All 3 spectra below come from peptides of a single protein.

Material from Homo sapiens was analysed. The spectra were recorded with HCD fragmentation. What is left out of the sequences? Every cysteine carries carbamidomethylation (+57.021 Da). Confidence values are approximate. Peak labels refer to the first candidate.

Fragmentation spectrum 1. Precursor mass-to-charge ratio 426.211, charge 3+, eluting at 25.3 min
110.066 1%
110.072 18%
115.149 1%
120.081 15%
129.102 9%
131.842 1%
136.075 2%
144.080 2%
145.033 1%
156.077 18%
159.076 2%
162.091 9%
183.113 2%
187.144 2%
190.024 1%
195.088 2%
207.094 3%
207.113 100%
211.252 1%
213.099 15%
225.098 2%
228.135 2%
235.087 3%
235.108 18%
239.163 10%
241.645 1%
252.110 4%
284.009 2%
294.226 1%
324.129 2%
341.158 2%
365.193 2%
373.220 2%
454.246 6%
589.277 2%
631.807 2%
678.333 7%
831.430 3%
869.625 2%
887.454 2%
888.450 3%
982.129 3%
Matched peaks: 156.077 -> y1 | 213.099 -> y2 | 341.158 -> y3 | 454.246 -> y4 | 678.333 -> y6 | 235.108 -> b2 | 195.088 -> y2-H2O | 324.129 -> y3-NH3 | 207.113 -> a2 | 225.098 -> internal HS | 228.135 -> internal IN | 252.110 -> internal NH | 365.193 -> internal INH | 110.072 -> imm. H | 120.081 -> imm. F
Top hit: SFINHSHLQGH
Reliability: 99%

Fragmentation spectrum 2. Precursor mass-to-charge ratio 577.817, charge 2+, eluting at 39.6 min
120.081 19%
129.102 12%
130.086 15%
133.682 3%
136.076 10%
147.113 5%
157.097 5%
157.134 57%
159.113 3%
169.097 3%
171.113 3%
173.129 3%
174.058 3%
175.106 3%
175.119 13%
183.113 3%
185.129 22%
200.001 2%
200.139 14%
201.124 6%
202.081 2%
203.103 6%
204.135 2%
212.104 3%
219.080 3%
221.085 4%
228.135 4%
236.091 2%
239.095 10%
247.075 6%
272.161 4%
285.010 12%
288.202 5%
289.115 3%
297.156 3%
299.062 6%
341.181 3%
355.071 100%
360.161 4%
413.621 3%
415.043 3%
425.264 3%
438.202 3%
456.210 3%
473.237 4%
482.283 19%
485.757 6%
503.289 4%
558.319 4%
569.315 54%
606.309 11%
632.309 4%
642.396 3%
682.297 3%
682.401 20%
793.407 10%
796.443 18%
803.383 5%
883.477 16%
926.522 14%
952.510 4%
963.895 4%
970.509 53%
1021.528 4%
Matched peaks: 175.119 -> y1 | 288.202 -> y2 | 425.264 -> y3 | 482.283 -> y4 | 569.315 -> y5 | 682.401 -> y6 | 796.443 -> y7 | 883.477 -> y8 | 970.509 -> y9 | 485.757 -> y9^2 | 185.129 -> b2 | 272.161 -> b3 | 473.237 -> b5 | 341.181 -> b4-H2O | 456.210 -> b5-NH3 | 157.134 -> a2 | 173.129 -> internal IS-CO | 183.113 -> internal IS-H2O | 200.139 -> internal NL-CO | 201.124 -> internal IS | 202.081 -> internal SN | 228.135 -> internal NL | 289.115 -> internal SSN
Top hit: AISSNLSGHLR
Reliability: 99%

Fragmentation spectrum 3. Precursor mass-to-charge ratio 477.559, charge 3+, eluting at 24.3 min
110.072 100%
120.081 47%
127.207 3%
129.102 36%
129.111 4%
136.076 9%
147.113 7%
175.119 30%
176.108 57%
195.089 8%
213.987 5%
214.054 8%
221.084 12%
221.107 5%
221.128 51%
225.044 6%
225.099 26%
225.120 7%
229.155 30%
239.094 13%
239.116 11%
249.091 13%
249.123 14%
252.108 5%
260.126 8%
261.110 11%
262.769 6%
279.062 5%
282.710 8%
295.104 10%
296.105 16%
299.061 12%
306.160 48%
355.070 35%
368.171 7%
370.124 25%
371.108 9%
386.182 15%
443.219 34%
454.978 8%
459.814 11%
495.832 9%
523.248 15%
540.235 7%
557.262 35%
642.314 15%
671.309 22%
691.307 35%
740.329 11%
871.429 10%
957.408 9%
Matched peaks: 175.119 -> y1 | 306.160 -> y2 | 443.219 -> y3 | 557.262 -> y4 | 671.309 -> y5 | 871.429 -> y7 | 523.248 -> y9^2 | 249.123 -> b2 | 386.182 -> b3 | 540.235 -> y4-NH3 | 368.171 -> b3-H2O | 221.128 -> a2 | 225.099 -> internal HS | 239.116 -> internal TH | 252.108 -> internal NH | 110.072 -> imm. H | 120.081 -> imm. F
Top hit: FTHSSSLNNHMR
Reliability: 99%

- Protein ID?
  Zinc finger protein 266 (ZNF266, Q14584).

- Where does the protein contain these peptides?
  SFINHSHLQGH (164-174), AISSNLSGHLR (418-428), FTHSSSLNNHMR (445-456).

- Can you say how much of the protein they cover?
  34 of 549 residues covered (6%).